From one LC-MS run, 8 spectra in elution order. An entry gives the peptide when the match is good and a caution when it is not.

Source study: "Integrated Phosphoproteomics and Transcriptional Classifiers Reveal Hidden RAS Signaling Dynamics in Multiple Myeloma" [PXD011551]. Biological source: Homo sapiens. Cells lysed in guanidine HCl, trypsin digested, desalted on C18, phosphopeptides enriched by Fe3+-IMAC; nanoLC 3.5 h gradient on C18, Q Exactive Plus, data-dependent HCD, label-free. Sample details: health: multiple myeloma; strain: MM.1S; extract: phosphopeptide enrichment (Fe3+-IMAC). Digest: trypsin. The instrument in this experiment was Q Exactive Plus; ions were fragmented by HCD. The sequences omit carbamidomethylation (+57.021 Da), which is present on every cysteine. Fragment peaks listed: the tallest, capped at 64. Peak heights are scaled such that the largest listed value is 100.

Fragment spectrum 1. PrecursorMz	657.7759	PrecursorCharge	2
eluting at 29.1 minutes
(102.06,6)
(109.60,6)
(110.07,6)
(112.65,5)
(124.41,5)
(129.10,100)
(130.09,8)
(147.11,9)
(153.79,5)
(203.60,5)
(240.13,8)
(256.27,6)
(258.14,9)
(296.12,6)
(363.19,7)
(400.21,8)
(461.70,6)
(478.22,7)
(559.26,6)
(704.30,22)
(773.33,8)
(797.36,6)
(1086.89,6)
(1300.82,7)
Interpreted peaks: [(102.06, "immonium E"), (129.10, "y(1)-H2O"), (130.09, "y(1)-NH3"), (147.11, "y(1)"), (240.13, "b(2)-H2O"), (258.14, "b(2)"), (363.19, "y(3)"), (478.22, "y(4)"), (704.30, "y(6)"), (773.33, "y(7)-H3PO4")]
Proposed peptides:
#1 KESVS[Phospho]PEDSEK 0.90
#2 KES[Phospho]VSPEDSEK 0.05
The site of the modification is ambiguous.
PTMs: phosphorylation on S5
Error: -1.2 ppm
Protein match: Replication factor C subunit 1 (RFC1, P35251)
Taxon: Homo sapiens
Precursor neutral mass: 1313.537 Da
Stretches of unproven order: K1-E2, S3-S5, P6-E7, S9-E10

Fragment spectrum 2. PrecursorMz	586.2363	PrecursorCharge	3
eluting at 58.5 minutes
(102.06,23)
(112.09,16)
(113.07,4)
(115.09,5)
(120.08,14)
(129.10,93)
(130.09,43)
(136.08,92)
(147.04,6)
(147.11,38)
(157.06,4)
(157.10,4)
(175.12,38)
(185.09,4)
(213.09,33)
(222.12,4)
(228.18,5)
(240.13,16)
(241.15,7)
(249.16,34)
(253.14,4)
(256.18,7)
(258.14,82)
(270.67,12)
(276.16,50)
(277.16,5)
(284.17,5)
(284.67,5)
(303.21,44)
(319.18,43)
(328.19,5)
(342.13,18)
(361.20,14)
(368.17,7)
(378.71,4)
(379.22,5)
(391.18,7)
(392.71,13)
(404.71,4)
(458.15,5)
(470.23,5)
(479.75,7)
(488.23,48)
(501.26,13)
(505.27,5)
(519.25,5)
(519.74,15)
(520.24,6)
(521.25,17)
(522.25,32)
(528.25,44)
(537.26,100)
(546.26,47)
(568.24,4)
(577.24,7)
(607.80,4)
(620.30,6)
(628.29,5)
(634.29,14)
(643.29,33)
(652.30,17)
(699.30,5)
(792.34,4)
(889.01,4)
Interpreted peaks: [(102.06, "immonium E"), (112.09, "immonium R-NH3"), (120.08, "b(2)-NH3²⁺"), (129.10, "y(1)-H2O"), (130.09, "y(1)-NH3"), (147.11, "y(1)"), (228.18, "a(2)"), (241.15, "b(4)-H3PO4²⁺"), (256.18, "b(2)"), (258.14, "y(2)-H2O"), (276.16, "y(2)"), (284.67, "b(5)-H3PO4²⁺"), (328.19, "b(6)-H3PO4²⁺"), (342.13, "internal PDE"), (368.17, "b(6)-H2O²⁺"), (391.18, "y(3)"), (470.23, "y(4)-H2O"), (488.23, "y(4)")]
Proposed peptides:
#1 RVS[Phospho]RSSFSS[Phospho]DPDEK 0.20
#2 RVS[Phospho]RSSFS[Phospho]SDPDEK 0.20
#3 RVS[Phospho]RSS[Phospho]FSSDPDEK 0.10
#4 RVSRS[Phospho]SFS[Phospho]SDPDEK 0.10
The site of the modification is ambiguous.
Precursor neutral mass: 1755.687 Da

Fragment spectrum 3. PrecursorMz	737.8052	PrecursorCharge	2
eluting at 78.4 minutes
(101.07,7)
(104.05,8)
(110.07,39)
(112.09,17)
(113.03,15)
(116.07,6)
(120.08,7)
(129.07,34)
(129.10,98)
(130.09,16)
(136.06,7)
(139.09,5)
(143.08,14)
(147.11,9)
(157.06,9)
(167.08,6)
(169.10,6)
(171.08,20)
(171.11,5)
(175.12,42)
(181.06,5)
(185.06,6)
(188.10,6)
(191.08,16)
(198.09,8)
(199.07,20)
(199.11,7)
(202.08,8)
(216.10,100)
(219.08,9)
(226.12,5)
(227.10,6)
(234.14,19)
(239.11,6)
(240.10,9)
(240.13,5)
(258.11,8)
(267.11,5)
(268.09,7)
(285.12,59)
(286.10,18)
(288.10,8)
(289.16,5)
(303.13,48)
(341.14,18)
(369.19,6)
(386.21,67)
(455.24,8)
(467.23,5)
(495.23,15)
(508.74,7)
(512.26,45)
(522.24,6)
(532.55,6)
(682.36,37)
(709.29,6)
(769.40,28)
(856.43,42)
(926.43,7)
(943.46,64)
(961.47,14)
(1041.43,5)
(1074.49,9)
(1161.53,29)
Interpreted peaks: [(104.05, "immonium M"), (112.09, "immonium R-NH3"), (171.11, "internal GL"), (175.12, "y(1)"), (188.10, "a(2)"), (191.08, "internal SM-CO"), (198.09, "b(2)-H2O"), (199.07, "b(2)-NH3"), (202.08, "internal NS"), (216.10, "b(2)"), (219.08, "internal SM"), (285.12, "b(3)-H2O"), (286.10, "b(3)-NH3"), (289.16, "y(2)"), (303.13, "b(3)"), (369.19, "y(3)-NH3"), (386.21, "y(3)"), (455.24, "y(4)-H3PO4"), (512.26, "y(5)-H3PO4"), (682.36, "y(7)-H3PO4"), (769.40, "y(8)-H3PO4"), (856.43, "y(9)-H3PO4"), (943.46, "y(10)-H3PO4"), (1041.43, "y(10)"), (1074.49, "y(11)-H3PO4"), (1161.53, "y(12)-H3PO4")]
Proposed peptides:
#1 TNSMSSSGLGS[Phospho]PNR 0.99
PTMs: phosphorylation on S11
Error: +2.7 ppm
Protein match: CCR4-NOT transcription complex subunit 2 (CNOT2, Q9NZN8)
Taxon: Homo sapiens
Precursor neutral mass: 1473.596 Da
Stretches of unproven order: T1-N2, S5-S11

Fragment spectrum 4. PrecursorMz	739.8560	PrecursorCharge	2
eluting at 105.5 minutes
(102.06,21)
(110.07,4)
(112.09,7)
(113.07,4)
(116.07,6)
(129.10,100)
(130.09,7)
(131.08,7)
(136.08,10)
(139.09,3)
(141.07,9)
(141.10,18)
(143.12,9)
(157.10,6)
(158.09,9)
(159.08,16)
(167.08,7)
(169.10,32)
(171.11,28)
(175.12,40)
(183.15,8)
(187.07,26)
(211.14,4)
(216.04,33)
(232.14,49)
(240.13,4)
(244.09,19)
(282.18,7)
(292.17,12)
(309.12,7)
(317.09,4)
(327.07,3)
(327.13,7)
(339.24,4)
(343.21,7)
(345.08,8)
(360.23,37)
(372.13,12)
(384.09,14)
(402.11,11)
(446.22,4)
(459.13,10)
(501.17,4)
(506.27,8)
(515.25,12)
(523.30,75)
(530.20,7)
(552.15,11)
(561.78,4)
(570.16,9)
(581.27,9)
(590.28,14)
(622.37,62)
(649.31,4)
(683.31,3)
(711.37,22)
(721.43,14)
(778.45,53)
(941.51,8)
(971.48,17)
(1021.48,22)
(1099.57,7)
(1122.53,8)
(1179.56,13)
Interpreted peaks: [(102.06, "immonium E"), (112.09, "immonium R-NH3"), (129.10, "internal GV-CO"), (131.08, "internal GT-CO"), (136.08, "immonium Y"), (141.07, "internal GT-H2O"), (143.12, "a(2)"), (157.10, "internal GV"), (158.09, "y(1)-NH3"), (159.08, "internal GT"), (171.11, "b(2)"), (175.12, "y(1)"), (187.07, "internal GE"), (216.04, "immonium Y(ph)"), (232.14, "y(2)"), (244.09, "internal GEG"), (292.17, "internal YK"), (317.09, "internal TY[Phospho]-CO"), (327.07, "internal TY[Phospho]-H2O"), (343.21, "y(3)-NH3"), (345.08, "internal TY[Phospho]"), (360.23, "y(3)"), (384.09, "internal GTY[Phospho]-H2O"), (402.11, "internal GTY[Phospho]"), (459.13, "internal GTY[Phospho]G"), (501.17, "internal TY[Phospho]GV"), (506.27, "y(4)-NH3"), (523.30, "y(4)"), (581.27, "y(10)-H2O²⁺"), (590.28, "y(10)²⁺"), (622.37, "y(5)"), (683.31, "y(12)²⁺"), (721.43, "y(6)"), (778.45, "y(7)"), (1021.48, "y(8)"), (1122.53, "y(9)"), (1179.56, "y(10)")]
Proposed peptides:
#1 IGEGTY[Phospho]GVVYKGR 0.90
#2 IGEGT[Phospho]YGVVYKGR 0.05
The site of the modification is ambiguous.
PTMs: phosphorylation on Y6
Error: +0.5 ppm
Protein match: Cyclin-dependent kinase 1 (CDK1, P06493)
Taxon: Homo sapiens
Precursor neutral mass: 1477.697 Da
Stretches of unproven order: none

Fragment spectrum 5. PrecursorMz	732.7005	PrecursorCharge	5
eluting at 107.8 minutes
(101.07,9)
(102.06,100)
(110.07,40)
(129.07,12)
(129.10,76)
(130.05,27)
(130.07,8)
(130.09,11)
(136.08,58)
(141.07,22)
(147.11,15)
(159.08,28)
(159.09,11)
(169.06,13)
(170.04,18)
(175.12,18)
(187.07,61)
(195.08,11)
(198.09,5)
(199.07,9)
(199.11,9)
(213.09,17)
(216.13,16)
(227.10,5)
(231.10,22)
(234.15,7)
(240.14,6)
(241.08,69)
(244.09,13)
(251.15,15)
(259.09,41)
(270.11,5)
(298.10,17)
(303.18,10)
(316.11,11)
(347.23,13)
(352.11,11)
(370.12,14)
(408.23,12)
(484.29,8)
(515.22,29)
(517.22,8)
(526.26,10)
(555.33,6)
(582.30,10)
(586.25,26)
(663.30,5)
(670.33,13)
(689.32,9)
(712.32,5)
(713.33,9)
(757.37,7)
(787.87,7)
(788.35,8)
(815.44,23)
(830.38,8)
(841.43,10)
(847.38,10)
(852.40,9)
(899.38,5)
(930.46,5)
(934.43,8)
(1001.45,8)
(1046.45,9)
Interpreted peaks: [(101.07, "immonium Q"), (102.06, "immonium E"), (110.07, "immonium H"), (129.10, "y(1)-H2O"), (130.09, "y(1)-NH3"), (136.08, "immonium Y"), (147.11, "y(1)"), (216.13, "y(2)-H2O"), (234.15, "y(2)"), (240.14, "y(6)³⁺"), (244.09, "internal GEG"), (298.10, "internal EEG-H2O"), (316.11, "internal EEG"), (347.23, "y(3)"), (408.23, "y(7)²⁺"), (484.29, "y(4)"), (555.33, "y(5)"), (582.30, "internal PYAHL"), (712.32, "b(7)-H3PO4"), (787.87, "y(15)²⁺"), (815.44, "y(7)"), (852.40, "y(16)²⁺"), (930.46, "y(8)")]
Proposed peptides:
#1 KAEQGS[Phospho]EEEGEGEEEEEEGGESKADDPYAHLSK 0.90
PTMs: phosphorylation on S6
Error: +1.9 ppm
Protein match: ATP-binding cassette sub-family F member 1 (ABCF1, Q8NE71)
Taxon: Homo sapiens
Precursor neutral mass: 3658.466 Da
Stretches of unproven order: K1-E17, G19-D25

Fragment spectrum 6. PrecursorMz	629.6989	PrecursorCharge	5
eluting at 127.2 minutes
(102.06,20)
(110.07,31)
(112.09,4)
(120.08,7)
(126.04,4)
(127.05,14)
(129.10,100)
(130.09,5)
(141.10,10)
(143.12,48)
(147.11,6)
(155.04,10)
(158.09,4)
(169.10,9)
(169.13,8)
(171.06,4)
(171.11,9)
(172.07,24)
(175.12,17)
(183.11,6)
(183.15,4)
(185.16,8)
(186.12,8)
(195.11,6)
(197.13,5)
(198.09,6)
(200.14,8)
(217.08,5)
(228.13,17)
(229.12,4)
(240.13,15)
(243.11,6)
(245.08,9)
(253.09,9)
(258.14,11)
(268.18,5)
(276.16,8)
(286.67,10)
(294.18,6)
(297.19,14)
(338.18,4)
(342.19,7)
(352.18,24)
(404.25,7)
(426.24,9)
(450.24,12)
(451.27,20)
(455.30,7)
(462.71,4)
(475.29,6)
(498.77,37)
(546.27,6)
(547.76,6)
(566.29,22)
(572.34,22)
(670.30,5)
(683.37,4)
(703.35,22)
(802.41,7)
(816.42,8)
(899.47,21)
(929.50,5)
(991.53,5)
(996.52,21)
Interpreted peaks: [(102.06, "immonium E"), (110.07, "immonium H"), (112.09, "immonium R-NH3"), (141.10, "b(3)-H2O²⁺"), (143.12, "a(2)"), (158.09, "y(1)-NH3"), (169.13, "internal VP-CO"), (171.11, "b(2)"), (175.12, "y(1)"), (186.12, "internal KG"), (195.11, "internal PP"), (197.13, "internal VP"), (217.08, "internal ED-CO"), (228.13, "internal GAV"), (229.12, "internal DI"), (240.13, "internal EK-H2O"), (245.08, "internal ED"), (253.09, "internal HD"), (258.14, "internal EK"), (294.18, "internal VPP"), (338.18, "y(2)"), (352.18, "y(5)²⁺"), (450.24, "y(7)²⁺"), (451.27, "y(3)"), (455.30, "b(4)"), (498.77, "y(8)²⁺"), (546.27, "internal PPVHD"), (547.76, "b(10)-H3PO4²⁺"), (566.29, "y(4)"), (703.35, "y(5)"), (802.41, "y(6)"), (899.47, "y(7)"), (996.52, "y(8)")]
Proposed peptides:
#1 AVKRPNEDS[Phospho]DEDEEKGAVVPPVHDIYR 0.90
PTMs: phosphorylation on S9
Error: +0.6 ppm
Protein match: Cleavage stimulation factor subunit 3 (CSTF3, Q12996)
Taxon: Homo sapiens
Precursor neutral mass: 3143.458 Da
Stretches of unproven order: A1-V2, K3-R4, P5-V19

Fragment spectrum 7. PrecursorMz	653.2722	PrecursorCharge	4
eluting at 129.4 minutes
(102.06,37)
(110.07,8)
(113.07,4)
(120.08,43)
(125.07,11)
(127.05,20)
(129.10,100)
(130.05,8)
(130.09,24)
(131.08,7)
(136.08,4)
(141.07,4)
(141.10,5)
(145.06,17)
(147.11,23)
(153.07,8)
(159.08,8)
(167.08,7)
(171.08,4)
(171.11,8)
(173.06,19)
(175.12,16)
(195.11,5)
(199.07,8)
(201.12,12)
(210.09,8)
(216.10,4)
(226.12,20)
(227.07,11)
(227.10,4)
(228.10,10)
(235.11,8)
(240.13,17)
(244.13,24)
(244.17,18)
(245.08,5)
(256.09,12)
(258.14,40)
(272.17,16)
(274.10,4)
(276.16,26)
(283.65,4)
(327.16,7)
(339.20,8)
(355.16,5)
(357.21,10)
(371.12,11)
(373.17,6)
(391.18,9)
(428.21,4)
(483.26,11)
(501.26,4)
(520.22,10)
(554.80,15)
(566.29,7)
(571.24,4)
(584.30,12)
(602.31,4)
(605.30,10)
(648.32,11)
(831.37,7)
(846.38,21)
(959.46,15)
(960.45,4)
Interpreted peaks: [(102.06, "immonium E"), (120.08, "immonium F"), (129.10, "y(1)-H2O"), (130.09, "y(1)-NH3"), (147.11, "y(1)"), (226.12, "b(2)-H2O"), (227.10, "b(2)-NH3"), (244.13, "b(2)"), (256.09, "internal DGT-H2O"), (258.14, "y(2)-H2O"), (274.10, "internal DGT"), (276.16, "y(2)"), (339.20, "b(3)-H2O"), (357.21, "b(3)"), (373.17, "y(3)-H2O"), (391.18, "y(3)"), (483.26, "b(5)-H2O"), (501.26, "b(5)"), (520.22, "y(4)"), (584.30, "b(6)-H2O"), (602.31, "b(6)"), (648.32, "y(5)"), (846.38, "b(8)"), (959.46, "y(8)-H3PO4")]
Proposed peptides:
#1 KDLGSTEDGDGTDDFLT[Phospho]DKEDEK 0.90
#2 KDLGSTEDGDGT[Phospho]DDFLTDKEDEK 0.10
The site of the modification is ambiguous.
PTMs: phosphorylation on T17
Error: +2.1 ppm
Protein match: Surfeit locus protein 2 (SURF2, Q15527)
Taxon: Homo sapiens
Precursor neutral mass: 2609.060 Da
Stretches of unproven order: K1-D2, G4-S5, E7-D8, G9-D18

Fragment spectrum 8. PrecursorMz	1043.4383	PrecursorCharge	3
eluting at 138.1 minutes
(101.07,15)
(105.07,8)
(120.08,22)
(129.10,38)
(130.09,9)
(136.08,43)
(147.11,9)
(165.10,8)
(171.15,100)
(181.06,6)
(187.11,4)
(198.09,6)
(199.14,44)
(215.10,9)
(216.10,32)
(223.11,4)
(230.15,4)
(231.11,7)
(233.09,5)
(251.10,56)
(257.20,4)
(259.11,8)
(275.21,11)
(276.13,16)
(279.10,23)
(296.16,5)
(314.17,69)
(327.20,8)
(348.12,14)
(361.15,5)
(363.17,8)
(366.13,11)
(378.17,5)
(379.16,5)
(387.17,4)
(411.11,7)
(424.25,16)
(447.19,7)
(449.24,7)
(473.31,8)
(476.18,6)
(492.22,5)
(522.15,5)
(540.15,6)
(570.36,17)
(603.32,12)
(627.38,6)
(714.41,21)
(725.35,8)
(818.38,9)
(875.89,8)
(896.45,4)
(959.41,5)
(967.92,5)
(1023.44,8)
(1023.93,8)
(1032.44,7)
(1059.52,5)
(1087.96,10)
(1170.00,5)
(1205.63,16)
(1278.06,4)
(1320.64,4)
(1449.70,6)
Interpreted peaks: [(101.07, "immonium Q"), (120.08, "immonium F"), (129.10, "y(1)-H2O"), (130.09, "y(1)-NH3"), (136.08, "immonium Y"), (147.11, "y(1)"), (171.15, "a(2)"), (187.11, "internal VD-CO"), (198.09, "internal SQ-H2O"), (199.14, "b(2)"), (215.10, "internal VD"), (216.10, "internal SQ"), (223.11, "internal YS-CO"), (230.15, "internal TK"), (233.09, "internal YS-H2O"), (251.10, "internal YS"), (257.20, "y(2)-H2O"), (275.21, "y(2)"), (276.13, "internal QF"), (279.10, "internal DY"), (296.16, "b(3)-H2O"), (314.17, "b(3)"), (327.20, "internal PTK"), (348.12, "internal DYS-H2O"), (361.15, "internal YSQ-H2O"), (363.17, "internal SQF"), (366.13, "internal DYS"), (378.17, "internal VDY"), (379.16, "internal YSQ"), (424.25, "internal PPTK"), (473.31, "y(4)"), (492.22, "internal DYGR"), (570.36, "y(5)"), (603.32, "y(11)²⁺"), (627.38, "y(6)"), (714.41, "y(7)"), (725.35, "y(13)²⁺"), (818.38, "y(15)²⁺"), (875.89, "y(16)²⁺"), (967.92, "y(18)-H3PO4²⁺"), (1032.44, "y(19)-H3PO4²⁺"), (1170.00, "y(21)-H3PO4²⁺"), (1205.63, "y(11)"), (1449.70, "y(13)")]
Proposed peptides:
#1 VVDYSQFQES[Phospho]DDADEDYGRDSGPPTKK 0.99
PTMs: phosphorylation on S10
Error: -0.0 ppm
Protein match: Nuclear ubiquitous casein and cyclin-dependent kinase substrate 1 (NUCKS1, Q9H1E3)
Taxon: Homo sapiens
Precursor neutral mass: 3127.293 Da
Stretches of unproven order: Y4-D11, A13-D14, E15-D16, Y17-D20, P24-T25